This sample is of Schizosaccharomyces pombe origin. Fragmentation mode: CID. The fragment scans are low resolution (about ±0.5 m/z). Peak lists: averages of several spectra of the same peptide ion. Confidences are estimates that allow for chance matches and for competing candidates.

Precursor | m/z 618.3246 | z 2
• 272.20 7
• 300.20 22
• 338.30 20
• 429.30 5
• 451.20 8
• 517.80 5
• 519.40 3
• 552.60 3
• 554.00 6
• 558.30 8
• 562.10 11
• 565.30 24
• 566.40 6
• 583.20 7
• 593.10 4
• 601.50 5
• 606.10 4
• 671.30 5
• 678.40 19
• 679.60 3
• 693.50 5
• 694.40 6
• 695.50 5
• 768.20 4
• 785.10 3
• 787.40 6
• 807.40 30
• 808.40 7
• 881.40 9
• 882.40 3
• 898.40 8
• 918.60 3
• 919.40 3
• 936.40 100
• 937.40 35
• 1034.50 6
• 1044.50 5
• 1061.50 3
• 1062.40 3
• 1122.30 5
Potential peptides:
  IWEELNLYR (very strong)
Modified residues: none
Molecular formula: C58H86N14O16
Monoisotopic mass: 1234.6346 Da
Backbone bonds with an ion: 8 of 8
Protein match: GTP-binding protein 1 (gtp1, P32235)
Order not shown by the fragments: none
Marked peaks: a2 at 272.20 | b2 at 300.20 | y2 at 338.30 | b3 at 429.30 | y3 at 451.20 | b4 at 558.30 | y8²⁺ at 562.10 | y4 at 565.30 | y4 M+1 at 566.40 | b5 at 671.30 | y5 at 678.40 | y5 M+1 at 679.60 | b6-NH3 at 768.20 | y6 at 807.40 | y6 M+1 at 808.40 | b7-NH3 at 881.40 | b7-NH3 M+1 at 882.40 | b7 at 898.40 | y7-H2O at 918.60 | y7-NH3 at 919.40 | y7 at 936.40 | y7 M+1 at 937.40 | b8-NH3 at 1044.50 | b8 at 1061.50